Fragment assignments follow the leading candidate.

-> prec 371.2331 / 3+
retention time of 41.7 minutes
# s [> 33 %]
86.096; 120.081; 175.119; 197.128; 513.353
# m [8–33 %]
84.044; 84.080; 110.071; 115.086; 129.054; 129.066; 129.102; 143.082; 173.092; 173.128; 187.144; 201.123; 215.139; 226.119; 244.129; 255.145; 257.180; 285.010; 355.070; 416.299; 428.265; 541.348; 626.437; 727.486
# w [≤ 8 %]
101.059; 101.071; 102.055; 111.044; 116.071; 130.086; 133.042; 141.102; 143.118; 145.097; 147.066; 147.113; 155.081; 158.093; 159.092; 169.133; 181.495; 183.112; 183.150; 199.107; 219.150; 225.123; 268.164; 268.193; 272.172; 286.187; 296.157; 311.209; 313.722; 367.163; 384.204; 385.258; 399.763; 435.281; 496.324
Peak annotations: y(1)+ +R (175.119) | y(3)+ +LK (416.299) | y(4)+ +P (513.353) | y(4)++ (257.180) | y(5)+ +L (626.437) | y(5)++ (313.722) | y(6)+ +T (727.486) | y(7)++ +A (399.763) | y(8)++ +A (435.281) | y(1)-NH3+ (158.093) | y(2)-NH3+ (286.187) | y(4)-NH3+ (496.324) | b(2)-H2O+ (225.123) | a(1)+ (102.055) | a(2)+ (215.139) | AA-CO internal (115.086) | AA internal (143.082) | AT-CO internal (145.097) | AT-H2O internal (155.081) | AT internal (173.092) | AAT-H2O internal (226.119) | AAT internal (244.129) | immonium E-H2O (84.044) | immonium K-NH3 (84.080) | immonium L/I (86.096)
Shortlist:
1) EIAATLPLKR | 99%
Formula: C50H90N14O14
Bond coverage: 7 of 9
From protein: Tetratricopeptide repeat-containing protein (TGME49_255340, A0A125YQ18)
Position in protein: 1379-1388
Species: Toxoplasma gondii
Neutral mass: 1110.677 Da
Stretches of unproven order: E1-I2, L8-K9

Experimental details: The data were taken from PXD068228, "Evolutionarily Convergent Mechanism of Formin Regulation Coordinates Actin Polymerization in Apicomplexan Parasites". Organism of origin: Toxoplasma gondii ME49. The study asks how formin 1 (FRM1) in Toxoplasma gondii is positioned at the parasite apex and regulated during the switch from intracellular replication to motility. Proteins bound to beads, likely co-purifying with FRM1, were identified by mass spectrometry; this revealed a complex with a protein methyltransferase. Sample conditions: strain: ME49; extract: in-gel tryptic digest. The digesting enzyme was trypsin. The mass spectrometer used for acquisition was Orbitrap Eclipse.